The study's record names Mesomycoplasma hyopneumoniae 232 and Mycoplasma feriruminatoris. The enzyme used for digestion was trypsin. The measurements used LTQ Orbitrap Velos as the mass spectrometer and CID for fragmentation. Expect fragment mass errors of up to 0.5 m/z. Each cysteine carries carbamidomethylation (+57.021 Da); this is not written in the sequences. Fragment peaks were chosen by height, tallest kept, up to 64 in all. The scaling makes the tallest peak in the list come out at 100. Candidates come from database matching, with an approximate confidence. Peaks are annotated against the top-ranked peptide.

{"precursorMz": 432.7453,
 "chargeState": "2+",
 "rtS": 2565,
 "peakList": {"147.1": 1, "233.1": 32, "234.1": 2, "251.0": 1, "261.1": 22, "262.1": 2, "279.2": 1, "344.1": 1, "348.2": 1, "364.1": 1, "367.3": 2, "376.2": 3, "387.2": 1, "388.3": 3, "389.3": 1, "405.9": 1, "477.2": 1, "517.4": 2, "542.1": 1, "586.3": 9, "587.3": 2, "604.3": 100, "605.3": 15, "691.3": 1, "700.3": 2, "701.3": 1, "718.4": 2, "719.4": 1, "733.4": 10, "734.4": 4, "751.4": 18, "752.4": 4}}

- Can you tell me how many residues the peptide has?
  It has 7 residues.

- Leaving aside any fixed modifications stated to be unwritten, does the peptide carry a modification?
  No, nothing to report.

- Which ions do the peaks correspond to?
  147.1 is y1+ +K; 388.3 is y3+ +IQ; 517.4 is y4+ +E; 604.3 is y5+ +S; 751.4 is y6+ +F; 376.2 is y6++; 261.1 is b2+ +IF; 477.2 is b4+ +SE; 718.4 is b6+ +IQ; 586.3 is y5-H2O+; 733.4 is y6-H2O+; 367.3 is y6-H2O++; 700.3 is b6-H2O+; 233.1 is a2+; 605.3 is y5+ isotope; 719.4 is b6+ isotope; 752.4 is y6+ isotope

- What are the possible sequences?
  {"IFSEIQK": "high, 98%"}